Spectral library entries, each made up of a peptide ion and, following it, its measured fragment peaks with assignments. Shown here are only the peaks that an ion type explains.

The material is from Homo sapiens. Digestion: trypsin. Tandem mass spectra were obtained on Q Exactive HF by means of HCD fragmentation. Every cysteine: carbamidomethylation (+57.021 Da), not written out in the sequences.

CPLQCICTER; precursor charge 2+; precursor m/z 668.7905
101.071 (154) (imm(Q))
133.043 (1000) (a1)
175.119 (447) (y1)
258.091 (155) (b2)
371.174 (726) (b3)
405.210 (149) (y3)
499.232 (206) (b4)
565.238 (371) (y4)
588.776 (244) (y9^2)
659.787 (381) (prec-18^2)
660.277 (205) (prec-17^2)
678.326 (221) (y5)
838.350 (891) (y6)
949.384 (234) (y7-17)
966.410 (852) (y7)
1079.499 (428) (y8)
P(correct): 99%